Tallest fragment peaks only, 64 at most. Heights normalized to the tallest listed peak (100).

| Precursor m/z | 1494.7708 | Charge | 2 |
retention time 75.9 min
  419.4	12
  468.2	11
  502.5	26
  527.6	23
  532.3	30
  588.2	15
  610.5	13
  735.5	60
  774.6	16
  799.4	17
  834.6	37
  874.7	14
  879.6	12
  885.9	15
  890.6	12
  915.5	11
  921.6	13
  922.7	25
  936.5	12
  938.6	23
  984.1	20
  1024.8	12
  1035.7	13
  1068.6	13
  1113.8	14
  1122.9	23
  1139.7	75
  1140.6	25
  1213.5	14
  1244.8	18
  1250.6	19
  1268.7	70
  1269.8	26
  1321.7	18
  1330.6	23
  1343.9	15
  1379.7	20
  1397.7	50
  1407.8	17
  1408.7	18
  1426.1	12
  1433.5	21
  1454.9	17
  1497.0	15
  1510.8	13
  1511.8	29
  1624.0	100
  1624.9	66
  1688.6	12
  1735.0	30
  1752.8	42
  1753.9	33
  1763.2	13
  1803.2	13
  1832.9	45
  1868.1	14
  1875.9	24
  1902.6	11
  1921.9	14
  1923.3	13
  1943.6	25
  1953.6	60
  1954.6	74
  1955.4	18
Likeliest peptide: [iTRAQ8plex]-NLP[Oxidation]QYVSNELLEEAFSVFGQVER
Confidence: 70%
Measured neutral mass: 2987.527 Da
What each peak is: {"y5": 588.2, "y6": 735.5, "y7": 834.6, "y8": 921.6, "y9": 1068.6, "y10": 1139.7, "y11": 1268.7, "y12": 1397.7, "y13": 1510.8, "y14": 1624.0, "y15": 1752.8, "b1": 419.4, "b2": 532.3, "b5": 936.5, "b6": 1035.7, "b7": 1122.9, "y11-H2O": 1250.6, "y12-H2O": 1379.7, "b13-NH3": 1832.9, "y10 13C": 1140.6, "y11 13C": 1269.8, "y14 13C": 1624.9, "y15 13C": 1753.9}

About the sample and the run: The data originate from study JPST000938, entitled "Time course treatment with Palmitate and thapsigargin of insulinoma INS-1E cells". The sample material stems from Rattus rattus. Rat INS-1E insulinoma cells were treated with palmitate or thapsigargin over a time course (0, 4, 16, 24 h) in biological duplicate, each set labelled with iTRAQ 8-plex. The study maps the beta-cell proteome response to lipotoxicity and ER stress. Recorded for this sample: material: INS-1E insulinoma cells; strain: INS-1E. Digest: trypsin. Acquisition details: instrument LTQ Orbitrap Velos, fragmentation CID. Low-resolution MS/MS; allow 0.5 m/z on fragment masses.